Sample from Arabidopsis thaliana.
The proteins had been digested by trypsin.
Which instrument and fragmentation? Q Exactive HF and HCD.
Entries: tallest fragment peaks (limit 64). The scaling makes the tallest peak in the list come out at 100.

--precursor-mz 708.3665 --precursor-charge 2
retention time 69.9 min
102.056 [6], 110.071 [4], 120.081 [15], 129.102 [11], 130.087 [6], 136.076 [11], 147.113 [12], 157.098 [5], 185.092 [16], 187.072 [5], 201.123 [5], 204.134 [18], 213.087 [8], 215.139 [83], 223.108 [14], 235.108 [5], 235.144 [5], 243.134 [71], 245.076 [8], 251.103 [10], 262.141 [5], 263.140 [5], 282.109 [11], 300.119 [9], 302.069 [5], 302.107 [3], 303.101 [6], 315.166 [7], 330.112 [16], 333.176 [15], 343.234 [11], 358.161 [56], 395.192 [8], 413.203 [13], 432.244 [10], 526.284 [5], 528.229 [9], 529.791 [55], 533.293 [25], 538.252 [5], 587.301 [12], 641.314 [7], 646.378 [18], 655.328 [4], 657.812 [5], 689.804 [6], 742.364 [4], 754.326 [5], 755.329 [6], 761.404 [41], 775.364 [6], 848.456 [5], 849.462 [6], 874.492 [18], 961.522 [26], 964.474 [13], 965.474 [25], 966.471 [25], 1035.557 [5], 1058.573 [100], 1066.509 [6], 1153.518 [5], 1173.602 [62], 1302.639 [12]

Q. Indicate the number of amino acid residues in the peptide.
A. The peptide is 13 residues long.

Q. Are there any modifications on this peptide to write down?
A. No modification to report.

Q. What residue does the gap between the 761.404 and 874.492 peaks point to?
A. Gap 113.088: leucine or isoleucine (L/I), residue mass 113.084.

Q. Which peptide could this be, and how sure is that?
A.
  IEDPSLDITVEGK (99%)

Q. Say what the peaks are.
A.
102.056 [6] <imm E>, 110.071 [4] <?>, 120.081 [15] <?>, 129.102 [11] <y1-H2O>, 130.087 [6] <y1-NH3>, 136.076 [11] <?>, 147.113 [12] <y1>, 157.098 [5] <int(PS-CO)>, 185.092 [16] <int(PS)>, 187.072 [5] <int(EG)>, 201.123 [5] <int(SL)>, 204.134 [18] <y2>, 213.087 [8] <int(DP)>, 215.139 [83] <a2>, 223.108 [14] <?>, 235.108 [5] <?>, 235.144 [5] <?>, 243.134 [71] <b2>, 245.076 [8] <int(ED)>, 251.103 [10] <?>, 262.141 [5] <?>, 263.140 [5] <?>, 282.109 [11] <int(DPS-H2O)>, 300.119 [9] <int(DPS)>, 302.069 [5] <?>, 302.107 [3] <?>, 303.101 [6] <?>, 315.166 [7] <y3-H2O>, 330.112 [16] <?>, 333.176 [15] <y3>, 343.234 [11] <?>, 358.161 [56] <b3>, 395.192 [8] <?>, 413.203 [13] <int(DPSL)>, 432.244 [10] <y4>, 526.284 [5] <int(PSLDI)>, 528.229 [9] <?>, 529.791 [55] <y10²⁺>, 533.293 [25] <y5>, 538.252 [5] <?>, 587.301 [12] <y11²⁺>, 641.314 [7] <?>, 646.378 [18] <y6>, 655.328 [4] <b6>, 657.812 [5] <?>, 689.804 [6] <?>, 742.364 [4] <?>, 754.326 [5] <?>, 755.329 [6] <?>, 761.404 [41] <y7>, 775.364 [6] <?>, 848.456 [5] <?>, 849.462 [6] <?>, 874.492 [18] <y8>, 961.522 [26] <y9>, 964.474 [13] <?>, 965.474 [25] <?>, 966.471 [25] <b9-H2O>, 1035.557 [5] <?>, 1058.573 [100] <y10>, 1066.509 [6] <?>, 1153.518 [5] <?>, 1173.602 [62] <y11>, 1302.639 [12] <y12>

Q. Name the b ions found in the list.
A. b2, b3 and b6.